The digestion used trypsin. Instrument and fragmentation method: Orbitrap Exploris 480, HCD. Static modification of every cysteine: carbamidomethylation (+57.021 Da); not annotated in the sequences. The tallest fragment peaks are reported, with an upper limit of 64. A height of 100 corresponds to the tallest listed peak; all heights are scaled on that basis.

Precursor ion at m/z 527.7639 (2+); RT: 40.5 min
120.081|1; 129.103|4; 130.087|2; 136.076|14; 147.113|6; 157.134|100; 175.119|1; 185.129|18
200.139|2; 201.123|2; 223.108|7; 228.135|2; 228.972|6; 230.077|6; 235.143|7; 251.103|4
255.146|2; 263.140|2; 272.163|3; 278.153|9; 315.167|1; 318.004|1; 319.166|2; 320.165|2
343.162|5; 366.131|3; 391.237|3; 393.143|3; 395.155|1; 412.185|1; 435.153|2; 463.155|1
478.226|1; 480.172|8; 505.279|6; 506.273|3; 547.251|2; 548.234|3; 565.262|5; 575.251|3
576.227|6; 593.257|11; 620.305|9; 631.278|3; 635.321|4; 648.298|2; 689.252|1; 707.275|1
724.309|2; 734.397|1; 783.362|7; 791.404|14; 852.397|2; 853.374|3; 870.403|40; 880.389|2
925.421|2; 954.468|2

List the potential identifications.
AISYDNLMK
Estimated confidence: 99%
Alternative assignments: none

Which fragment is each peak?
y1-H2O = 129.103 | y1-NH3 = 130.087 | immonium Y = 136.076 | y1 = 147.113 | a2 = 157.134 | b2 = 185.129 | internal NL-CO = 200.139 | internal IS = 201.123 | internal SY-CO = 223.108 | internal NL = 228.135 | internal DN = 230.077 | internal SY = 251.103 | b3 = 272.163 | y2 = 278.153 | internal DNL = 343.162 | internal SYD = 366.131 | y3 = 391.237 | internal YDN = 393.143 | internal SYDN = 480.172 | y4 = 505.279 | y5 = 620.305 | y6 = 783.362 | y7-H2O = 852.397 | y7-NH3 = 853.374 | y7 = 870.403

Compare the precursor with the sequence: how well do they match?
m/z (calc) = 527.7655; error = -3.1 ppm.

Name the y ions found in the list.
y1, y2, y3, y4, y5, y6 and y7.

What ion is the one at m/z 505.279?
At m/z 505.279 the ion is y4, which denotes the last 4 residues (NLMK), charge 1+.

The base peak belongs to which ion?
The identity of the m/z 157.134 peak is a2: the first 2 residues (AI), charge 1+, minus CO.